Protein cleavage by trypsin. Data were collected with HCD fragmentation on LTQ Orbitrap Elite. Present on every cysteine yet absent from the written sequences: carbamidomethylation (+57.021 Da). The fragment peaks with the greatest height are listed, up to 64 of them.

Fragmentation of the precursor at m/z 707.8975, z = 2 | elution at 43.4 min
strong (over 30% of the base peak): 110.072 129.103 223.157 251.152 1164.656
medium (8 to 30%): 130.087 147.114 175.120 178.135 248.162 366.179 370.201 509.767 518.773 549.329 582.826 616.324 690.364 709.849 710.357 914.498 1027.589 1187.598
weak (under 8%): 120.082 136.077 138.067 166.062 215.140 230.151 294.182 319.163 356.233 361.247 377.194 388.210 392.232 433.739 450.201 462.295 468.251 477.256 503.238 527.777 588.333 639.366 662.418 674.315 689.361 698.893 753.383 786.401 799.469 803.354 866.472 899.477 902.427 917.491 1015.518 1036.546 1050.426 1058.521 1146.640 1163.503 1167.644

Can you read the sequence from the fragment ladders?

Precursor m/z = 707.8975, charge = 2+, neutral mass = 1413.780 Da.

Reading the y ions from the C-terminus, with water plus a proton (19.018) as the start:
y1 147.114: +128.096 = K
y2 248.162: +101.048 = T
y3 361.247: +113.085 = L/I
y4 462.295: +101.048 = T
y5 549.329: +87.034 = S
y6 662.418: +113.089 = L/I
y7 799.469: +137.051 = H
y8 914.498: +115.029 = D
y9 1027.589: +113.091 = L/I
y10 1164.656: +137.067 = H
The gap from the last y ion to the whole peptide (MH+) is 250.13, which corresponds to possibly H + L/I

We read the b series from the N-terminus, starting from a proton (1.007):
b2 251.152: +250.145 = possibly H + L/I
b3 388.210: +137.058 = H
b5 616.324: +228.114 = possibly D + L/I, or E + V
b6 753.383: +137.059 = H
b7 866.472: +113.089 = L/I
b 1167.644: +301.172 = a gap, left open
Step from the final b ion to the whole peptide (MH+ - H2O): 229.13 = possibly K + T

So far the sequence reads <250.145>HLDHLSTLTK, with masses in place of the unread parts. L is written for L/I.

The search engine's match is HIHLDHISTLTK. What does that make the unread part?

HI accounts for the 250.145 gap (calc. 250.143).
The peptide's calculated mass is 1413.773 Da.

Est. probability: 99%
Ion assignments:
147.114: y1 +K
248.162: y2 +T
361.247: y3 +L
462.295: y4 +T
549.329: y5 +S
662.418: y6 +I
799.469: y7 +H
914.498: y8 +D
1027.589: y9 +L
1164.656: y10 +H
582.826: y10++
639.366: y11++ +I
251.152: b2 +HI
388.210: b3 +H
616.324: b5 +LD
753.383: b6 +H
377.194: b6++
866.472: b7 +I
433.739: b7++
477.256: b8++ +S
527.777: b9++ +T
1167.644: b10 +L
129.103: y1-H2O
130.087: y1-NH3
230.151: y2-H2O
1146.640: y10-H2O
370.201: b3-H2O
468.251: b8-H2O++
1036.546: b9-H2O
518.773: b9-H2O++
223.157: a2
588.333: a5
698.893: precursor-H2O++
215.140: TL internal
366.179: HLD internal
503.238: HLDH internal
110.072: Imm-H